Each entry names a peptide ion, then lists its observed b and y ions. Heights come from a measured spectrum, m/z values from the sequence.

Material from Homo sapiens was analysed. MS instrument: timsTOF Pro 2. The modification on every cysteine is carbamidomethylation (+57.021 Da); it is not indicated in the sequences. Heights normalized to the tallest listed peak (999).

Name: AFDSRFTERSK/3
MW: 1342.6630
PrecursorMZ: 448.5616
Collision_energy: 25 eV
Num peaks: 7
505.773 767 y8^2
519.289 424 y4
563.286 656 y9^2
577.273 545 b5
620.336 243 y5
636.820 999 y10^2
767.405 125 y6

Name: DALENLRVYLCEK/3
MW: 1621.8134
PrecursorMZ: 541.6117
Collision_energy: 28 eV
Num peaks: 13
276.155 319 y2
300.155 53 b3
436.186 197 y3
456.251 273 b8^2
484.255 238 y7^2
540.797 252 y8^2
549.270 252 y4
597.819 543 y9^2
662.340 999 y10^2
712.333 96 y5
718.882 275 y11^2
754.401 266 y12^2
811.402 328 y6

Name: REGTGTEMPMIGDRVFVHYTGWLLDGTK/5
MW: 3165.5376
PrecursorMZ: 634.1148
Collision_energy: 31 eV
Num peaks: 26
323.692 664 y6^2
343.172 358 b3
420.209 537 y4
480.216 363 b9^2
501.242 509 b5
533.293 716 y5
577.298 683 y10^2
602.289 396 b6
645.828 452 y11^2
646.377 330 y6
688.303 495 b13^2
731.332 368 b7
832.456 302 y7
862.372 339 b8
889.422 386 b16^2
889.478 217 y8
938.956 999 b17^2
953.994 556 y16^2
990.525 254 y9
1007.485 410 b18^2
1039.047 438 y18^2
1089.017 551 b19^2
1090.466 292 b10
1104.567 377 y19^2
1153.589 372 y10
1375.598 283 b13

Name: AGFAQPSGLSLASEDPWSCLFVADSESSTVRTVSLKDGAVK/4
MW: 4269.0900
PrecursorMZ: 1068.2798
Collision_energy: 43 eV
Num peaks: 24
276.134 488 b3
317.218 541 y3
347.171 523 b4
374.240 137 y4
475.230 999 b5
659.315 523 b7
774.441 541 y15^2
829.420 583 b9
882.479 743 y17^2
916.452 458 b10
939.992 660 y18^2
975.511 286 y19^2
1025.045 363 y20^2
1029.536 273 b11
1098.579 720 y21^2
1100.573 386 b12
1187.605 256 b13
1235.136 660 y23^2
1278.652 595 y24^2
1316.648 268 b14
1431.675 125 b15
1477.732 464 y27^2
1585.769 392 y29^2
1627.259 250 b31^2

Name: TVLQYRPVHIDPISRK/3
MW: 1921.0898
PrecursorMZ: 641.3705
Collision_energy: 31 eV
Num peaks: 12
503.330 882 y4
547.809 349 b9^2
581.341 365 y10^2
600.383 305 y5
659.391 534 y11^2
661.864 999 b11^2
715.410 457 y6
740.923 586 y12^2
761.430 389 b6
804.952 437 y13^2
861.494 586 y14^2
957.552 237 b8

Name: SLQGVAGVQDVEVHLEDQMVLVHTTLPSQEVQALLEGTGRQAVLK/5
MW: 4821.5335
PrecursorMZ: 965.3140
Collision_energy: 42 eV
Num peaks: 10
386.203 597 b4
485.272 999 b5
556.309 597 b6
678.404 753 y13^2
712.399 537 b8
929.553 418 y9
955.484 753 b10
1012.560 887 y19^2
1124.568 798 b21^2
1170.150 656 y22^2

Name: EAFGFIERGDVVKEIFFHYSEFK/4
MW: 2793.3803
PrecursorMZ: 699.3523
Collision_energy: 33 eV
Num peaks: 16
294.181 425 y2
348.155 694 b3
479.227 992 y7^2
510.256 631 y4
609.303 800 y9^2
665.329 999 b6
673.319 425 y5
673.824 843 y10^2
724.880 716 b13^2
737.872 765 y11^2
787.406 489 y12^2
789.402 184 b14^2
810.378 333 y6
1104.515 786 y8
1122.521 553 b10
1143.073 751 b19^2